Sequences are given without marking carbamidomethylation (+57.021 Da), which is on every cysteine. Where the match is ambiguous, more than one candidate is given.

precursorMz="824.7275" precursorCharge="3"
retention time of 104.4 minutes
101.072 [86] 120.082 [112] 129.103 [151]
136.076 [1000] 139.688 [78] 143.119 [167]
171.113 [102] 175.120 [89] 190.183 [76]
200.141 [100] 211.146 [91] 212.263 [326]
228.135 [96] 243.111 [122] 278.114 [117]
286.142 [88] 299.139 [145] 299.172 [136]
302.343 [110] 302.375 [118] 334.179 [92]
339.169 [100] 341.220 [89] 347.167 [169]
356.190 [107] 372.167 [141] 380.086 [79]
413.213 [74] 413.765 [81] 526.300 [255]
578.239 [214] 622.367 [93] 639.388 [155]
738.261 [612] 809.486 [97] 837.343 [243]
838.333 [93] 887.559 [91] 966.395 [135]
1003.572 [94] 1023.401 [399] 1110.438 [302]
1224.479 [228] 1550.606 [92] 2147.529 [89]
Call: AVQNIILGIYYNSGEVCCAGS[Formyl]R
ID confidence: 85%
Alternative assignments: nothing close
Mods: formylation on S21 | Chemical formula: C105H166N30O35S2 | Theoretical neutral mass: 2471.1573 Da | Precursor error: +1.4 ppm | Intensity explained: 72% | Cleavages seen: 16 of 21 | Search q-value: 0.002 | Taxon: Saccharomyces cerevisiae | Measured neutral mass: 2471.161 Da
Explained peaks:
- imm(Q), 101.07
- imm(Y), 136.08
- a2, 143.12
- b2, 171.11
- y1, 175.12
- int. VQ-CO, 200.14
- int. VQ, 228.14
- int. QN, 243.11
- int. YN, 278.11
- int. GEV, 286.14
- b3, 299.17
- int. GIY, 334.18
- int. NII, 341.22
- y3, 347.17
- b4, 413.21
- b5, 526.30
- y5, 578.24
- b6-NH3, 622.37
- b6, 639.39
- y6, 738.26
- b8, 809.49
- y7, 837.34
- y8, 966.40
- y9, 1023.40
- y10, 1110.44
- y11, 1224.48
- y13, 1550.61

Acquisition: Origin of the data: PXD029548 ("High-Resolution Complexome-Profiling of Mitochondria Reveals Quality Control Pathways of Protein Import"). Species of origin: Saccharomyces cerevisiae. Mitochondria (1 mg) isolated by differential centrifugation, solubilised in 1% digitonin, separated by blue native gradient PAGE, cryo-sliced (300 µm); slices digested and analysed by LC-MS/MS on an Orbitrap Exploris 480. Conditions of this sample: material: isolated mitochondria; extract: digitonin-solubilised protein complexes, blue native gel slice; fraction: gel slice 113. Cleavage enzyme: trypsin. The experiment used Orbitrap Exploris 480 as its mass spectrometer.